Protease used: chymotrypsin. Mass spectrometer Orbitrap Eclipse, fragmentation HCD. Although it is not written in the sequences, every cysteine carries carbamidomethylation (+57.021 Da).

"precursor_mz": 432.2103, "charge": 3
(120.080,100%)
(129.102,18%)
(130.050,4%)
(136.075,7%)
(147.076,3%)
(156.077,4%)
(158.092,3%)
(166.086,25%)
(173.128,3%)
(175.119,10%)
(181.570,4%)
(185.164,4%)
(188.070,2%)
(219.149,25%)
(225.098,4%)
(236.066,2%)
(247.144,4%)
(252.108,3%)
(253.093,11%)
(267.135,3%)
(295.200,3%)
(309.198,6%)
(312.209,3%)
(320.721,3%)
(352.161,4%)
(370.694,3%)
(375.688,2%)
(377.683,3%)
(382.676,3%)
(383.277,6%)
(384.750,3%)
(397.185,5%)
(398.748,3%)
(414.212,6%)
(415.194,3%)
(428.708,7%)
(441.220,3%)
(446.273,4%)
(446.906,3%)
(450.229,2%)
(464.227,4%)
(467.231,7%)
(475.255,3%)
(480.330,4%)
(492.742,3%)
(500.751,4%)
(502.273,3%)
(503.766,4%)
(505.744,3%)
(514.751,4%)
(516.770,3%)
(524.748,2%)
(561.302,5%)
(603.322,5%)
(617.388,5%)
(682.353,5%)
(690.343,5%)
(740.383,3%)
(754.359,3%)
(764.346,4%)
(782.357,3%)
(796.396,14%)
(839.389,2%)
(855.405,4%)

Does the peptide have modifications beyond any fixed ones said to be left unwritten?
No, none.

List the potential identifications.
#1 FVDHNSRATTF (confident)

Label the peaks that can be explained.
y1 +F (166.086) | y2 +T (267.135) | y6 (682.353) | y7 +N (796.396) | y8(2+) +H (467.231) | y9(2+) +D (524.748) | b2 +FV (247.144) | b7(2+) (428.708) | b8(2+) +A (464.227) | b9(2+) +T (514.751) | b7-NH3 (839.389) | b9-H2O(2+) (505.744) | a2 (219.149) | internal DH-CO (225.098) | internal HN (252.108) | internal DH (253.093) | internal VDH (352.161) | Imm-F (120.080)

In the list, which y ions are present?
y1, y2, y6, y7, y8 and y9.

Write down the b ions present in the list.
b2, b7, b8 and b9.

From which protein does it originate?
E3 ubiquitin-protein ligase HECW1 (HECW1, Q76N89), residues 1036 to 1046.